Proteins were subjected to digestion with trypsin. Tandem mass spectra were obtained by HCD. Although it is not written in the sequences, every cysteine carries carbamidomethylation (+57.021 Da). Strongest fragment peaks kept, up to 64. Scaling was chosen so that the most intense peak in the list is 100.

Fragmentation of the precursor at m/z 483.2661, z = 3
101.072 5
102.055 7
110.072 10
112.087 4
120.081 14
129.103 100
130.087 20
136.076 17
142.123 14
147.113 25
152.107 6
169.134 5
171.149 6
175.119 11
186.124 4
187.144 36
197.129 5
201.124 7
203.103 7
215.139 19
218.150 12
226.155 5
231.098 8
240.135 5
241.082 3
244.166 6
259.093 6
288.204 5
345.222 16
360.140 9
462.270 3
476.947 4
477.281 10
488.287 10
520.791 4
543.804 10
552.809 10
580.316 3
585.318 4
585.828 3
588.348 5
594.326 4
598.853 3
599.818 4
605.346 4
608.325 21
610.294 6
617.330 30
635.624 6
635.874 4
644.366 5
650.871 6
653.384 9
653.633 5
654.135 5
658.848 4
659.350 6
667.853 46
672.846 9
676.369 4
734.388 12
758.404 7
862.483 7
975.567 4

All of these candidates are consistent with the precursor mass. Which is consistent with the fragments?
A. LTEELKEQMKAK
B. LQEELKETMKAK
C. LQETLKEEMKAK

Choose A, LTEELKEQMKAK. Matched b and y ion counts: 12 for A, 4 for B and 5 for C.

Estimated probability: 99%
Annotated peaks:
y1 +K 147.113
y2 +A 218.150
y4 +MK 477.281
y5 +Q 605.346
y6 +E 734.388
y7 +K 862.483
y8 +L 975.567
y8^2 488.287
y9^2 +E 552.809
y10^2 +E 617.330
y11^2 +T 667.853
b2 +LT 215.139
y1-18 129.103
y1-17 130.087
y2-17 201.124
y9-18^2 543.804
y10-18^2 608.325
y11-18^2 658.848
b2-18 197.129
a2 187.144
int. TE-28 203.103
int. TE 231.098
int. EE-18 241.082
int. EE 259.093
int. TEE 360.140
imm Q 101.072
imm E 102.055
y11-18^2 13C 659.350